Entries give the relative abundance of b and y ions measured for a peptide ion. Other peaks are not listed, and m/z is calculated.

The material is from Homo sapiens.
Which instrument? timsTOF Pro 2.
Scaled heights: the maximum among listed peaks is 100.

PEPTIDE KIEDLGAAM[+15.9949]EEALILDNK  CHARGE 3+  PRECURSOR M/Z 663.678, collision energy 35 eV
(261.156 63) <y2>
(371.229 50) <b3>
(399.721 46) <b8^2>
(473.239 67) <b9^2>
(486.256 63) <b4>
(489.267 88) <y4>
(537.760 48) <b10^2>
(596.300 14) <y10^2>
(599.340 34) <b5>
(602.282 74) <b11^2>
(602.351 58) <y5>
(631.818 8) <y11^2>
(637.800 86) <b12^2>
(656.361 32) <b6>
(667.337 48) <y12^2>
(694.342 47) <b13^2>
(715.435 61) <y6>
(727.398 100) <b7>
(752.390 37) <y14^2>
(786.472 58) <y7>
(798.436 50) <b8>
(915.515 31) <y8>
(945.471 46) <b9>
(1044.557 49) <y9>
(1074.514 45) <b10>
(1191.593 28) <y10>
(1203.556 39) <b11>
(1262.630 37) <y11>
(1274.593 34) <b12>
(1387.677 28) <b13>

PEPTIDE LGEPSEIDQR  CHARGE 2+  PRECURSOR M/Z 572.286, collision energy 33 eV
(300.155 26) <b3>
(303.178 24) <y2>
(397.208 10) <b4>
(418.204 16) <y3>
(484.240 33) <b5>
(531.289 47) <y4>
(613.283 13) <b6>
(660.331 13) <y5>
(747.363 58) <y6>
(841.394 13) <b8>
(844.416 100) <y7>
(969.452 34) <b9>
(973.458 15) <y8>
(1030.480 19) <y9>

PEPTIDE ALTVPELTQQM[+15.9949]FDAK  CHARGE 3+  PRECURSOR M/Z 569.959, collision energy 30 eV
(218.150 56) <y2>
(286.176 38) <b3>
(627.281 57) <y5>
(662.316 100) <y11^2>
(711.850 70) <y12^2>
(755.339 43) <y6>
(883.398 62) <y7>
(984.445 68) <y8>
(1097.530 58) <y9>
(1323.625 52) <y11>

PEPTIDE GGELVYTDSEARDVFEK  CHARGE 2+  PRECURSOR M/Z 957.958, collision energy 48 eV
(244.093 64) <b3>
(357.177 92) <b4>
(423.224 100) <y3>
(456.245 54) <b5>
(522.292 54) <y4>
(619.309 97) <b6>
(720.356 66) <b7>
(864.457 47) <y7>
(993.500 31) <y8>
(1195.559 90) <y10>
(1296.607 65) <y11>
(1459.670 59) <y12>
(1492.691 57) <b14>
(1558.738 75) <y13>
(1671.822 10) <y14>

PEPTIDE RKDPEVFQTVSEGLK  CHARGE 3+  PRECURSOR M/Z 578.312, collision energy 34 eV
(285.203 53) <b2>
(313.666 46) <b5^2>
(317.218 73) <y3>
(363.201 62) <b6^2>
(400.230 49) <b3>
(436.735 48) <b7^2>
(446.261 32) <y4>
(500.764 56) <b8^2>
(533.293 39) <y5>
(551.288 38) <b9^2>
(600.822 38) <b10^2>
(626.326 39) <b5>
(632.361 55) <y6>
(725.394 61) <b6>
(733.409 100) <y7>
(861.468 76) <y8>
(872.462 28) <b7>
(1000.521 28) <b8>
(1008.536 37) <y9>
(1101.569 23) <b9>
(1107.604 6) <y10>
(1200.637 24) <b10>

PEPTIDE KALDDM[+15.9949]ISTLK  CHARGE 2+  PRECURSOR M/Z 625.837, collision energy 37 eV
(313.223 75) <b3>
(361.245 100) <y3>
(428.250 30) <b4>
(448.277 79) <y4>
(561.361 68) <y5>
(690.313 45) <b6>
(708.396 38) <y6>
(803.397 61) <b7>
(823.423 73) <y7>
(890.429 48) <b8>
(938.450 61) <y8>
(991.477 34) <b9>
(1051.534 35) <y9>
(1104.561 70) <b10>
(1122.571 53) <y10>

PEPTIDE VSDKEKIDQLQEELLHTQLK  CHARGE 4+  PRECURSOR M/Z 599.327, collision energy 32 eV
(313.685 68) <y5^2>
(388.255 25) <y3>
(426.769 100) <y7^2>
(458.243 43) <b8^2>
(489.303 50) <y4>
(491.290 53) <y8^2>
(555.811 35) <y9^2>
(559.272 31) <b5>
(578.814 35) <b10^2>
(619.841 51) <y10^2>
(626.362 65) <y5>
(642.843 63) <b11^2>
(676.383 52) <y11^2>
(687.367 24) <b6>
(707.365 71) <b12^2>
(739.446 63) <y6>
(740.412 91) <y12^2>
(771.886 31) <b13^2>
(797.925 48) <y13^2>
(828.428 50) <b14^2>
(852.530 6) <y7>
(854.467 43) <y14^2>
(884.970 43) <b15^2>
(915.478 39) <b8>
(981.573 42) <y8>
(983.036 37) <y16^2>
(1043.537 42) <b9>
(1110.615 42) <y9>
(1156.621 22) <b10>
(1238.674 22) <y10>
(1542.765 20) <b13>

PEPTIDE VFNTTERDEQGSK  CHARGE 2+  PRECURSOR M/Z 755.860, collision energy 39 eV
(419.225 100) <y4>
(462.235 72) <b4>
(819.396 73) <y7>
(848.426 99) <b7>
(1049.486 60) <y9>
(1264.576 54) <y11>
(1277.576 77) <b11>

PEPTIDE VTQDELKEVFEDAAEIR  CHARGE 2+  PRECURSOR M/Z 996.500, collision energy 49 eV
(288.203 99) <y2>
(329.182 32) <b3>
(417.246 36) <y3>
(444.209 12) <b4>
(488.283 38) <y4>
(559.320 82) <y5>
(573.251 65) <b5>
(674.347 37) <y6>
(686.336 47) <b6>
(803.389 42) <y7>
(814.430 28) <b7>
(943.473 47) <b8>
(950.458 100) <y8>
(1042.542 34) <b9>
(1049.526 45) <y9>
(1178.569 59) <y10>
(1189.610 16) <b10>
(1306.664 84) <y11>
(1318.652 9) <b11>
(1419.748 25) <y12>
(1433.679 21) <b12>
(1504.717 9) <b13>
(1548.790 25) <y13>
(1575.754 8) <b14>
(1663.817 21) <y14>

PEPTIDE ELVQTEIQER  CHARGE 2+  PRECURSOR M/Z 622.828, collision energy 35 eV
(243.134 36) <b2>
(342.202 33) <b3>
(432.220 40) <y3>
(470.261 39) <b4>
(545.304 24) <y4>
(571.309 11) <b5>
(674.347 41) <y5>
(700.351 45) <b6>
(775.394 100) <y6>
(903.453 42) <y7>
(1002.521 63) <y8>

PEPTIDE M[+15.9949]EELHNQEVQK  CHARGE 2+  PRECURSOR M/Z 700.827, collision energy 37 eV
(277.085 24) <b2>
(406.128 49) <b3>
(519.212 100) <b4>
(656.271 20) <b5>
(745.384 82) <y6>
(770.314 42) <b6>
(882.443 58) <y7>
(898.372 58) <b7>
(995.527 39) <y8>
(1027.415 24) <b8>
(1126.483 60) <b9>
(1254.542 61) <b10>

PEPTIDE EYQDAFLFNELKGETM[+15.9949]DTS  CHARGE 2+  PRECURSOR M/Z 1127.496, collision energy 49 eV
(536.199 40) <b4>
(570.208 85) <y5>
(607.236 92) <b5>
(754.304 75) <b6>
(756.272 100) <y7>
(867.388 84) <b7>
(884.367 61) <y8>
(997.451 44) <y9>
(1014.457 10) <b8>
(1126.493 56) <y10>
(1128.500 86) <b9>
(1240.536 49) <y11>
(1370.626 22) <b11>
(1387.605 46) <y12>
(1500.689 57) <y13>

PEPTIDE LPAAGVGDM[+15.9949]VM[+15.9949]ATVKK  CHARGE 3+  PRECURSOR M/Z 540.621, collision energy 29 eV
(396.736 90) <y7^2>
(509.308 30) <b6>
(546.361 100) <y5>
(634.323 40) <y12^2>
(669.841 46) <y13^2>
(693.396 44) <y6>
(705.360 49) <y14^2>
(753.886 73) <y15^2>
(828.392 39) <b9>
(1111.549 23) <y10>
(1210.617 50) <y11>

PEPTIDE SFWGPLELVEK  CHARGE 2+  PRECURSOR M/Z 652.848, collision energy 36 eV
(276.155 42) <y2>
(375.224 36) <y3>
(421.187 17) <b3>
(478.208 8) <b4>
(488.308 74) <y4>
(617.350 17) <y5>
(688.345 13) <b6>
(730.435 25) <y6>
(817.388 15) <b7>
(827.487 67) <y7>
(884.509 100) <y8>
(1029.540 20) <b9>
(1070.588 46) <y9>